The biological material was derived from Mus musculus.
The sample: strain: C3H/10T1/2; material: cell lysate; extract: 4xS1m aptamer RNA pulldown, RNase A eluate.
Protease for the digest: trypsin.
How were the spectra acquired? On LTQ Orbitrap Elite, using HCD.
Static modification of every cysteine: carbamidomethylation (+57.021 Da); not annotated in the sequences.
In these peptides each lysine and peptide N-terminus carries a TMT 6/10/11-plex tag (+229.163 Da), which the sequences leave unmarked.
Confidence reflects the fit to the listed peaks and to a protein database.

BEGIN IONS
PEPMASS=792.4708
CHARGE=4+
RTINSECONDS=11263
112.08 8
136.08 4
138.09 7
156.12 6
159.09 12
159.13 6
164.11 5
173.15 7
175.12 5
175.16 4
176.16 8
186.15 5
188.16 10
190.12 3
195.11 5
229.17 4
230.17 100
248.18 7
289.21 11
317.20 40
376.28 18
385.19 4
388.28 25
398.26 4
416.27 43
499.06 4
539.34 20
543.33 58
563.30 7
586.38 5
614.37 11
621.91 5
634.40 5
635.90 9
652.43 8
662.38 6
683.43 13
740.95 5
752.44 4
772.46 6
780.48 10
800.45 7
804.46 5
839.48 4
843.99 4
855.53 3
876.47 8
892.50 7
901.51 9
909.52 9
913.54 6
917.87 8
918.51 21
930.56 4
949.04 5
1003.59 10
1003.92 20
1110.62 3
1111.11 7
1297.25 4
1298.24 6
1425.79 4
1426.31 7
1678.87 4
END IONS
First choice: SVPTWLKLTSDDVKEQIYK
Reliability: 99%
Error: +2.5 ppm; Explained intensity: 58%; Organism: Mus musculus; Neutral mass: 3165.854 Da; Order taken from the database: P3-T4, T9-D11, V13-K14
Annotation:
- imm. Y, 136.08
- imm. W, 159.09
- tag ion, 230.17
- a1, 289.21
- b1, 317.20
- y1, 376.28
- internal-PTW, 385.19
- a2, 388.28
- b2-H2O, 398.26
- b2, 416.27
- y2, 539.34
- b4, 614.37
- b7²⁺, 635.90
- y3, 652.43
- y7²⁺, 683.43
- y8²⁺, 740.95
- a5, 772.46
- y4, 780.48
- b5, 800.45
- b11²⁺, 843.99
- internal-PTWLK, 855.53
- y11²⁺, 892.50
- b12²⁺, 901.51
- y5, 909.52
- b6, 913.54
- y17³⁺, 917.87
- y12²⁺, 949.04